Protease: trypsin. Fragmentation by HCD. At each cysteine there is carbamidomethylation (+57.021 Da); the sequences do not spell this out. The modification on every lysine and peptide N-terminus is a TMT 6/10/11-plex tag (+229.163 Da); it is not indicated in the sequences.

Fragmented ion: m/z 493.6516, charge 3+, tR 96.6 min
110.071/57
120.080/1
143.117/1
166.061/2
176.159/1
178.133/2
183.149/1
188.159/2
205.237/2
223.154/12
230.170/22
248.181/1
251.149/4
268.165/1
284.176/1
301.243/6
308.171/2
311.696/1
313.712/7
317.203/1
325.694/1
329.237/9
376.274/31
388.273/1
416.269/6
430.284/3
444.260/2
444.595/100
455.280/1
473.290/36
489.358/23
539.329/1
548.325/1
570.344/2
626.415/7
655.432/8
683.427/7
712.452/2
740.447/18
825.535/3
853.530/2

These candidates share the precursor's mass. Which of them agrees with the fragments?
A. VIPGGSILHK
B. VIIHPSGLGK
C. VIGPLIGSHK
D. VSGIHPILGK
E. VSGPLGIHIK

Option E. Matched b and y fragment ions: 6 for A, 2 for B, 2 for C, 4 for D and 11 for E.

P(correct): 0.99
Interpreted peaks: {"immonium H": 110.071, "int IH-CO": 223.154, "intact tag": 230.170, "int IH": 251.149, "int GPL": 268.165, "a1+": 301.243, "int GIH": 308.171, "y3++": 313.712, "b1+": 329.237, "y1+": 376.274, "a2+": 388.273, "b2+": 416.269, "b3-H2O+": 455.280, "b3+": 473.290, "y2+": 489.358, "b4+": 570.344, "y3+": 626.415, "a5+": 655.432, "b5+": 683.427, "a6+": 712.452, "b6+": 740.447, "a7+": 825.535, "b7+": 853.530}